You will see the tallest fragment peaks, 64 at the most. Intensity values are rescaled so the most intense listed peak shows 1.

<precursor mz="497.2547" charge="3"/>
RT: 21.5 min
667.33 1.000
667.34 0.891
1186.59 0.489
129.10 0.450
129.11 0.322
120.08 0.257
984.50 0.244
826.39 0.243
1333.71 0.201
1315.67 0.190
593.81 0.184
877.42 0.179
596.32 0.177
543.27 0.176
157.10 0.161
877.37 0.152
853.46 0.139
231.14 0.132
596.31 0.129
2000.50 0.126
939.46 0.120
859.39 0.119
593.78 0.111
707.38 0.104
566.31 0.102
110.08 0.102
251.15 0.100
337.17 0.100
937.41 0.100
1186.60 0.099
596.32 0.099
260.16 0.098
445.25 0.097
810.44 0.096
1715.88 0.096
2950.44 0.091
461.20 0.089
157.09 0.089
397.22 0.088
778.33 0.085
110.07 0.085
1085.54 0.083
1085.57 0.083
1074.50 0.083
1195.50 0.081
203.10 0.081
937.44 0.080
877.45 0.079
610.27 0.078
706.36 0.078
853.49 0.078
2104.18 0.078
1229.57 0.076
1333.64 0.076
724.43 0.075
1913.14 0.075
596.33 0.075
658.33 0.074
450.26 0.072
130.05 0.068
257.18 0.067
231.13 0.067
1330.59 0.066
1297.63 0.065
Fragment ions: 667.33 -> y12^2, 1186.59 -> y11, 129.10 -> a2, 120.08 -> immonium F, 984.50 -> y9, 1315.67 -> y12-H2O, 593.81 -> y11^2, 877.42 -> b8-NH3, 543.27 -> y10^2, 157.10 -> b2, 853.46 -> y8, 707.38 -> y7-NH3, 596.32 -> y6, 260.16 -> y2, 397.22 -> y3, 1085.54 -> y10, 203.10 -> int TT, 1333.64 -> y12, 658.33 -> y12-H2O^2, 130.05 -> y1-NH3
Putative IDs: {"GVFTTMEKAGAHLQ": 0.99}
Formula: C65H104N18O20S | Matched intensity: 44% | Observed mass: 1488.742 Da | Order not fixed by the main ion series: G1-V2, E7-K8, A9-A11, L13-Q14

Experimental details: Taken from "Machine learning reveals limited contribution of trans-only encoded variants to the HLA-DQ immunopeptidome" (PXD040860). Taxonomy: Homo sapiens. Conditions of this sample: run type: fraction series; strain: IHW09043; material: HLA-homozygous B lymphoblastoid cells; medium: RPMI with 15% fetal bovine serum and sodium pyruvate; extract: HLA-DQ-bound peptides (SPVL3 antibody affinity eluate); fraction: RP-HPLC fraction 21. The experiment did not involve protease digestion of the sample. Instrument: TripleTOF 5600.